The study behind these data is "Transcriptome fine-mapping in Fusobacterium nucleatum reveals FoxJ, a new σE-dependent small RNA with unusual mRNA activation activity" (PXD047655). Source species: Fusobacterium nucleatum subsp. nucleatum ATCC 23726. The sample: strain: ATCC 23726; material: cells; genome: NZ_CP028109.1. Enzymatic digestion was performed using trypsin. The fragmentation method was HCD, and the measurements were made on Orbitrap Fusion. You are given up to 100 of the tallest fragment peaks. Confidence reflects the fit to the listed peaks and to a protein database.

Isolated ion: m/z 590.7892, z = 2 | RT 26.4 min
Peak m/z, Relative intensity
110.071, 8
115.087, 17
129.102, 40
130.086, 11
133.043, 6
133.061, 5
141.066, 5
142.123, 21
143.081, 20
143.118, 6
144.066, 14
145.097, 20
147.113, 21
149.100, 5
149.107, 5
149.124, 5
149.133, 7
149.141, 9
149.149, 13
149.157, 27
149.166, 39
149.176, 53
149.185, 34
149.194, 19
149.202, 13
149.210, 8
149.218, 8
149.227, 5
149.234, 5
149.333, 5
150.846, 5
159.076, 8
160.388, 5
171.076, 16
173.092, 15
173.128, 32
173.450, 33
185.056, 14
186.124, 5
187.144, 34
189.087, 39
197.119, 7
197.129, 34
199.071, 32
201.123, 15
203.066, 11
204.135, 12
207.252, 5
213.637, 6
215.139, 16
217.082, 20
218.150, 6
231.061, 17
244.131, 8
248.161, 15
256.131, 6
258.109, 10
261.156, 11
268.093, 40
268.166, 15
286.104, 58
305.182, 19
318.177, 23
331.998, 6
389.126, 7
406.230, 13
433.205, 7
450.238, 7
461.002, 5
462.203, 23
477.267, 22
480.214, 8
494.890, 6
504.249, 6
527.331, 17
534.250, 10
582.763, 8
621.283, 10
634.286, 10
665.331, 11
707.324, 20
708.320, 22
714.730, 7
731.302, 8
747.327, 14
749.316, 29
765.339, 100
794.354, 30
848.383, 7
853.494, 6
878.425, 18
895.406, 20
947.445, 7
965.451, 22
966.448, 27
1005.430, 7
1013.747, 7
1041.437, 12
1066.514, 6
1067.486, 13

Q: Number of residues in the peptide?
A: Number of residues: 12.

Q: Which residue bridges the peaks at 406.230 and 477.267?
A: Subtraction gives 71.037, which matches the residue mass of alanine (A) (71.037).

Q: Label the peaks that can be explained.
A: {"y1-H2O": 129.102, "y1-NH3": 130.086, "y1": 147.113, "y2-H2O": 186.124, "a2": 187.144, "b2-H2O": 197.129, "y2": 204.135, "b2": 215.139, "b3-H2O": 268.166, "y3": 305.182, "y4": 406.230, "y5": 477.267, "y11²⁺": 534.250, "y7": 707.324, "y8": 794.354, "y9": 895.406, "y10": 966.448, "y11": 1067.486}

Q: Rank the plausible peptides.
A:
* ITATSN(deam)DATTGK (prob. 95%)

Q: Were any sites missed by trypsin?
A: None.